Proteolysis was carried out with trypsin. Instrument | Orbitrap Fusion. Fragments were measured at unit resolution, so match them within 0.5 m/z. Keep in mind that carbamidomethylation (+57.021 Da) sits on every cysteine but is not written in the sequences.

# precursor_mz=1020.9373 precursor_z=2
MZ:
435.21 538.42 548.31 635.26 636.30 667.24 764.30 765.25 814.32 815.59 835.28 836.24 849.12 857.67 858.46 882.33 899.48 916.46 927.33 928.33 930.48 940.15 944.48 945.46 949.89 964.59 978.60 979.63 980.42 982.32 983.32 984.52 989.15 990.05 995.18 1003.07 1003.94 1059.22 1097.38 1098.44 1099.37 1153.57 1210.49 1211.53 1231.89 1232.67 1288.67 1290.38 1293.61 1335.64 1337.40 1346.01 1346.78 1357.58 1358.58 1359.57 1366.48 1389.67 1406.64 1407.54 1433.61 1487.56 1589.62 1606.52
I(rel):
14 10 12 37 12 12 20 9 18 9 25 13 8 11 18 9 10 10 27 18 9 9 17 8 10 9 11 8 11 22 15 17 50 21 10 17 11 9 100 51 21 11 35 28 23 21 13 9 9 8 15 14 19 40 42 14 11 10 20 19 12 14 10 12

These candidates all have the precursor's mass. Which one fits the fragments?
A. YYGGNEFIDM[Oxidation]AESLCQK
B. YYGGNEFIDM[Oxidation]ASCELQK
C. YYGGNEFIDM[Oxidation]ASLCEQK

Choose A, YYGGNEFIDM[Oxidation]AESLCQK.

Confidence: 99%
Explained peaks: 435.21 (y3) | 548.31 (y4) | 635.26 (y5) | 636.30 (y5 13C) | 667.24 (b6-NH3) | 764.30 (y6) | 765.25 (y6 13C) | 814.32 (b7-NH3) | 835.28 (y7) | 836.24 (y7 13C) | 927.33 (b8-NH3) | 928.33 (b8-NH3 13C) | 944.48 (b8) | 945.46 (b8 13C) | 982.32 (y8) | 983.32 (y8 13C) | 1097.38 (y9) | 1098.44 (y9 13C) | 1210.49 (y10) | 1211.53 (y10 13C) | 1357.58 (y11) | 1358.58 (y11 13C) | 1406.64 (b12) | 1407.54 (b12 13C) | 1589.62 (b14-NH3) | 1606.52 (b14)